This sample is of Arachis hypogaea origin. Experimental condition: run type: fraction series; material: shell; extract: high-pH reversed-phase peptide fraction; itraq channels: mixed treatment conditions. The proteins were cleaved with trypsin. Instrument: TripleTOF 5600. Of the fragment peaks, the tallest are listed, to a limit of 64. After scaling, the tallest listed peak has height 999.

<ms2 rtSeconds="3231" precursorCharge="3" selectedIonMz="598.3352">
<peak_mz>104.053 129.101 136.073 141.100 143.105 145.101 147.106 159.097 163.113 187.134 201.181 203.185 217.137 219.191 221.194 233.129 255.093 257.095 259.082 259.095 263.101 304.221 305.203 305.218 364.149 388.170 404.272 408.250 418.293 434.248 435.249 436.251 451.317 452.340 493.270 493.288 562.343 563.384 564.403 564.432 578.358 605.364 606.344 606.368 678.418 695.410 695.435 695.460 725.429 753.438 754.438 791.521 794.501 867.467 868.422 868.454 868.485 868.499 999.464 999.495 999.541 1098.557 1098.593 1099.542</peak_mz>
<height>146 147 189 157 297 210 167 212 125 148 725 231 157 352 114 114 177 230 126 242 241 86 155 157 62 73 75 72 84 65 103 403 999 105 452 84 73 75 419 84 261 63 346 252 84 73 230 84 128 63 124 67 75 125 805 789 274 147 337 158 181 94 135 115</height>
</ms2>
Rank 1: [+304.2054]-MGLFDMVMIK[+304.2054]
Probability correct: 0.99
Chemical formula: C67[13C]14H137N17[15N]2O19S3 | Error: -4.1 ppm | Matched intensity: 36% | Bond coverage: 9 of 9 | Neutral mass: 1791.984 Da | Residues the ladder does not order: none
Identified fragments:
451.32 y1
564.40 y2
695.44 y3
794.50 y4
434.25 y8 3+
436.25 b1
493.27 b2
606.37 b3
753.44 b4
868.45 b5
999.50 b6
1098.56 b7
678.42 y3-NH3
408.25 a1
578.36 a3
725.43 a4
104.05 imm. M